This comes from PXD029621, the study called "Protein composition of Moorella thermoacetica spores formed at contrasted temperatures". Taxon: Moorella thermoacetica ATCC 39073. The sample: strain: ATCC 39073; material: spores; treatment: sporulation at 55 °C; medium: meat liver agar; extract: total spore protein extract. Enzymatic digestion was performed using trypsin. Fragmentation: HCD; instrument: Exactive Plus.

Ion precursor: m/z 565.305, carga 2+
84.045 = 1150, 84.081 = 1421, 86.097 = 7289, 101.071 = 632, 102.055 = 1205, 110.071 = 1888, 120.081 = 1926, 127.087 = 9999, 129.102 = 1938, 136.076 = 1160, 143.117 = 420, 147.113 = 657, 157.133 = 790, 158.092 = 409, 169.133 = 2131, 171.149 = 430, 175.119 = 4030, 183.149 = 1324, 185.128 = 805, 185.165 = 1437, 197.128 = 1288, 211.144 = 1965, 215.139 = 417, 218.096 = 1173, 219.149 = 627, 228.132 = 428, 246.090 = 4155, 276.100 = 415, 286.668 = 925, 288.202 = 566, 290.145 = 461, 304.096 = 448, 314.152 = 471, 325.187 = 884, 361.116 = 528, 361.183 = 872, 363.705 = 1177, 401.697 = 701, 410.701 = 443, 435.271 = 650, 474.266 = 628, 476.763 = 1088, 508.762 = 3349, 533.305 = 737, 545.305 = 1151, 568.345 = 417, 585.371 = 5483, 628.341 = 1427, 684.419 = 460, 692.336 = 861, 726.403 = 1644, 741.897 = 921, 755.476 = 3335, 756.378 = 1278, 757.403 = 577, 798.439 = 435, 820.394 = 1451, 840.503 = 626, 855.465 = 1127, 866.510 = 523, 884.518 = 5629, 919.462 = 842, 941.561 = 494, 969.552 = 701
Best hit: LPVQM(ox)AIADR
ID confidence: 0.99
Elemental formula: C48H84N14O15S; Matched intensity: 35%; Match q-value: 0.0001; Residues the ladder does not order: none
Peak identities:
ion	m/z
imm(L/I)	86.097
y1	175.119
y9^2+	508.762
b2	211.144
y7	820.394
y6-64	628.341
a2	183.149
y5	545.305
imm(Q-17)	84.045
y8-64	855.465
y9-64^2+	476.763
internal PVQ	325.187
y3	361.183
y6	692.336
y8	919.462
precursor-64^2+	533.305
y7-18^2+	401.697
imm(Q)	101.071
y4	474.266
y2	290.145
y7^2+	410.701
y1-17	158.092
Further peaks fit a co-eluting peptide: VIARPFVGEPGHFIR (3+), giving y2 288.202, y3 435.271, b6 684.419, y6 726.403, b8 840.503, b9 969.552